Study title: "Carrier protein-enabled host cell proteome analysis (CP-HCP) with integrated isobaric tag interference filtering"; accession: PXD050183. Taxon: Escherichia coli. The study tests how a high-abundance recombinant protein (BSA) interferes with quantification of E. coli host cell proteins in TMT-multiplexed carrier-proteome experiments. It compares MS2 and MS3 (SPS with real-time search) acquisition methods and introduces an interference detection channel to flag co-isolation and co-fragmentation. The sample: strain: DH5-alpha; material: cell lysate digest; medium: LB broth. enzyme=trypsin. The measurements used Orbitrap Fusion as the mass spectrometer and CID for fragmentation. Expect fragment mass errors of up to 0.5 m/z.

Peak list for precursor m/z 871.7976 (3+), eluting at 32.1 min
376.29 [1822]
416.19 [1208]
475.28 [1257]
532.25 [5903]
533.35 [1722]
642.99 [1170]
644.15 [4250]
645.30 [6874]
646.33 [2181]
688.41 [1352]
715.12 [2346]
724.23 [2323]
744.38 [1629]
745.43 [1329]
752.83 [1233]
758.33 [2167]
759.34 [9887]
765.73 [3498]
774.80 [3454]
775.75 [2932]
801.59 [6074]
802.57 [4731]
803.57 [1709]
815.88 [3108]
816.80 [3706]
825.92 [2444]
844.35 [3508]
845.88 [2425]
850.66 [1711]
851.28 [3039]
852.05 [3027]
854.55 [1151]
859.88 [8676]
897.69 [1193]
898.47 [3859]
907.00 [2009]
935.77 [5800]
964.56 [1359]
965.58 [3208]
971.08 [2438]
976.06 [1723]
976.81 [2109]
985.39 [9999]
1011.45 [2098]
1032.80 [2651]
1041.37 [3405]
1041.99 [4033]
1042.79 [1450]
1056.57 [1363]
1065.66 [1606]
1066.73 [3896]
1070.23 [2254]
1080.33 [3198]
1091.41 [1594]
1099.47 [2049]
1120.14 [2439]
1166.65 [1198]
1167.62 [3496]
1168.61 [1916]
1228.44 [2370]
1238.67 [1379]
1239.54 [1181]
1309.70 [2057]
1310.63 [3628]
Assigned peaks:
ion	m/z
y16++ or b16++	985.39
y4	645.30
y6	801.59
y3	532.25
b15++	935.77
b4	644.15
b17++	1041.99
b10	1310.63
b12++	774.80
b11++	724.23
b18++	1070.23
y4 iso1	646.33
y18++	1099.47
b14++	907.00
y1	376.29
b16-H2O++	976.06
y3 iso1	533.35
y5	744.38
y8	1065.66
y7	964.56
y2	475.28
y12++	752.83
b2	416.19
y9	1166.65
Proposed peptide: [TMT6plex]-ADIDYN[Deamidated]TSEAHTTYGVIGVK[TMT6plex]
Confidence in the match: possible, 55%